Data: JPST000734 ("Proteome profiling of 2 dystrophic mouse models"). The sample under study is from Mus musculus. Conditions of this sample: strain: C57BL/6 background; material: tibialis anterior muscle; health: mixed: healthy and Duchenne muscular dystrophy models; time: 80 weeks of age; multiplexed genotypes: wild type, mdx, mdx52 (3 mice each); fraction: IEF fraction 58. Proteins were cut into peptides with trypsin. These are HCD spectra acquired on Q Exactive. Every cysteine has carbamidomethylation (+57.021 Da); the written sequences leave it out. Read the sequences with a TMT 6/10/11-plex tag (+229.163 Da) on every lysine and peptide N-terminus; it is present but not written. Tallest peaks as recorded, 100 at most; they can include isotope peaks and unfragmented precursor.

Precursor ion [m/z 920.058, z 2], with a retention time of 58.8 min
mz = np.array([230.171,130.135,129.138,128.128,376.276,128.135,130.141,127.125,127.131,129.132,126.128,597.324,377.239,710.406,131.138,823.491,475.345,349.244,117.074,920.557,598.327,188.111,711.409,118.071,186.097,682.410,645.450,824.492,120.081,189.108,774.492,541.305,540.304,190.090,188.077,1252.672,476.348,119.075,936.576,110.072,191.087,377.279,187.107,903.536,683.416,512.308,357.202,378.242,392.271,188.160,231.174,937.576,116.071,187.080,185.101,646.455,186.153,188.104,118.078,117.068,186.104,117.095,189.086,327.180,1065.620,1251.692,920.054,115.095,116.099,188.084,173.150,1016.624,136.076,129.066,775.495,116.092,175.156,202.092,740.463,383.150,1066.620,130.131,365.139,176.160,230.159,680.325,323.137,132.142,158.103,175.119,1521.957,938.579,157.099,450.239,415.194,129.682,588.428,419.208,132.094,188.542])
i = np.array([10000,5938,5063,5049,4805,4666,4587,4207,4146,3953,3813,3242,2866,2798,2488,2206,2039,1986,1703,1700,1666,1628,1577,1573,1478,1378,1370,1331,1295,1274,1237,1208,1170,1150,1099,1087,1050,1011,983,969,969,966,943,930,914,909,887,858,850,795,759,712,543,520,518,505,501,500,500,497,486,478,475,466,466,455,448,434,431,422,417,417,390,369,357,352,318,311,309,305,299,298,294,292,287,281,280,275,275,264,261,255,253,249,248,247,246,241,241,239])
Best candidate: FYGLLLEEGIVK
Certainty: confident
Mods: only the fixed ones; Monoisotopic mass: 1838.0959 Da; From protein: non-specific serine/threonine protein kinase (Rps6ka2, A0AAQ4VMS3); Residues: 12-23; Species: Mus musculus; Neutral mass: 1838.101 Da; Stretches of unproven order: none
Assignments: cleaved tag 230.171, reporter 130.135, reporter 129.138, reporter 128.128, y(1) 376.276, reporter 128.135, reporter 130.141, reporter 127.125, reporter 127.131, reporter 129.132, reporter 126.128, b(3) 597.324, b(1) 377.239, b(4) 710.406, reporter 131.138, b(5) 823.491, y(2) 475.345, a(1) 349.244, b(3) isotope 598.327, b(4) isotope 711.409, a(4) 682.410, y(4) 645.450, b(5) isotope 824.492, imm F 120.081, y(5) 774.492, b(2) 540.304, y(2) isotope 476.348, b(6) 936.576, y(1) isotope 377.279, y(6) 903.536, a(4) isotope 683.416, a(2) 512.308, b(1) isotope 378.242, cleaved tag isotope 231.174, b(6) isotope 937.576, y(4) isotope 646.455, b(7) 1065.620, b(9) 1251.692, precursor²⁺ 920.054, y(7) 1016.624, imm Y 136.076, y(5) isotope 775.495, b(7) isotope 1066.620, reporter 130.131, reporter isotope 132.142, b(6) 2nd isotope 938.579, y(3) 588.428